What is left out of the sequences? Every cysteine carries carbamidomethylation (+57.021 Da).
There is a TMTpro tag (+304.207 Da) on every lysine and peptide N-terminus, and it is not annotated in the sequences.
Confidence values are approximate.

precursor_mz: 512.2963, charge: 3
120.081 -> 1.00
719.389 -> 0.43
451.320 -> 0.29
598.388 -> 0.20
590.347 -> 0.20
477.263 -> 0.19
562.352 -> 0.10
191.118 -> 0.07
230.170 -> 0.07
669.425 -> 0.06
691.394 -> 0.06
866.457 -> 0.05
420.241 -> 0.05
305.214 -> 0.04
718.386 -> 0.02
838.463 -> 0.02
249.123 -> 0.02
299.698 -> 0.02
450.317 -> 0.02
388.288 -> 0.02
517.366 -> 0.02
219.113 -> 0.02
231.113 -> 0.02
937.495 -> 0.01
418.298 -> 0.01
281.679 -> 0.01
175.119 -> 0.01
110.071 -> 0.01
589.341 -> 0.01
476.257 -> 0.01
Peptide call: DGIEFAFK
P(correct): 0.99
Competing matches: none close
Modified residues: only the fixed ones | Elemental formula: C60[13C]14H113N11[15N]4O19 | Bonds covered: 7 of 7 | Measured neutral mass: 1533.867 Da
Annotation:
120.081,immonium F
191.118,int(FA-CO)
219.113,int(FA)
299.698,y2++
305.214,intact tag
420.241,b1
451.320,y1
477.263,b2
562.352,a3
590.347,b3
598.388,y2
669.425,y3
691.394,a4
719.389,b4
838.463,a5
866.457,b5
937.495,b6

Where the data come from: The analysed material came from Homo sapiens. Protease for the digest: trypsin. Mass spectrometer Orbitrap Exploris 480, fragmentation HCD.